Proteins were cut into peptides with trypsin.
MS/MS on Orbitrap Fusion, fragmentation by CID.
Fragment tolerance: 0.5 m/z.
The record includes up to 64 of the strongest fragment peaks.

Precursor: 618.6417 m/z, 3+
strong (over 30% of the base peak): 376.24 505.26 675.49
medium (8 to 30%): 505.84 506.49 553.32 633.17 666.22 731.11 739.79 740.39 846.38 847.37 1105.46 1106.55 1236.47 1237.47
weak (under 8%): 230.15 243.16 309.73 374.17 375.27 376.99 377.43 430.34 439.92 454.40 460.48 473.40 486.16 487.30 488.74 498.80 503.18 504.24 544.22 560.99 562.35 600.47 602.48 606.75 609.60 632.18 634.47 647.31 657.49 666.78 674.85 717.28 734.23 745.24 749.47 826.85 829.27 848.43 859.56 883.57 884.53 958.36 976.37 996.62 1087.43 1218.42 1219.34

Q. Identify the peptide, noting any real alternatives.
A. EC(+57.02)TLETLEEMLEK(+229.16)
Confidence in the match: 0.99
Other possibilities: -

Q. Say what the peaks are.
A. y3++ (309.73), y4++ (375.27), y1 (376.24), b4-H2O (486.16), y2-H2O (487.30), b8++ (488.74), y2 (505.26), b9-H2O++ (544.22), b9++ (553.32), y7++ (560.99), b5 (633.17), b11-H2O++ (666.22), b11++ (675.49), b6 (734.23), b12++ (739.79), y4 (749.47), b7 (847.37), b7 iso1 (848.43), b8-H2O (958.36), b8 (976.37), b9-H2O (1087.43), b9 (1105.46), b9 iso1 (1106.55), b10-H2O (1218.42), b10-H2O iso1 (1219.34), b10 (1236.47), b10 iso1 (1237.47)

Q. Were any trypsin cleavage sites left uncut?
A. Zero.

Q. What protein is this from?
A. DNA-binding protein H-NS (hns, P0ACG0), residues 20 to 32.

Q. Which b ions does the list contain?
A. b5, b6, b7, b8, b9, b10, b11 and b12.

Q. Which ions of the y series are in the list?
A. y1, y2, y3, y4 and y7.